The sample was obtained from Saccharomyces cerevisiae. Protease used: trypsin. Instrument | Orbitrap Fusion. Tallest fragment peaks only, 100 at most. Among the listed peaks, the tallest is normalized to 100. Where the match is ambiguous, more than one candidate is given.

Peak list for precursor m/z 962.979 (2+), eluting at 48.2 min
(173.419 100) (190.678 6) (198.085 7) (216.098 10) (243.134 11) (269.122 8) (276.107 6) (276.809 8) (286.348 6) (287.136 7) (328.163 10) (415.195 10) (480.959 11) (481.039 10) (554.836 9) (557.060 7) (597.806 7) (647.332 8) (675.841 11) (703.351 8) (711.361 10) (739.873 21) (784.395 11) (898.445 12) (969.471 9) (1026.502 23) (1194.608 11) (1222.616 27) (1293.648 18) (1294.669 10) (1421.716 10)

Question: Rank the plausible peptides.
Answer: EILSGFHNAGPVAGAGAASGAA
Assignment confidence: confident, 99%
Alternatives: n/a

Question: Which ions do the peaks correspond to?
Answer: 198.085 [ASG-H2O internal], 216.098 [ASG internal], 243.134 [b2], 287.136 [y4-H2O], 647.332 [b6], 675.841 [b14 2+], 711.361 [b15 2+], 739.873 [b16 2+], 784.395 [b7], 898.445 [b8], 969.471 [b9], 1026.502 [b10], 1222.616 [b12], 1293.648 [b13], 1421.716 [b15]

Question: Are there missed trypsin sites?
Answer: There are none.

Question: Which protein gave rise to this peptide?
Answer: Large ribosomal subunit protein P1B (RPP1B, P10622), residues 55 to 76.

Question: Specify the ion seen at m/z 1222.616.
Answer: Ion b12 is the peak at m/z 1222.616: the first 12 residues (EILSGFHNAGPV), charge 1+.

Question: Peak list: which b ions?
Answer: b2, b6, b7, b8, b9, b10, b12, b13, b14, b15 and b16.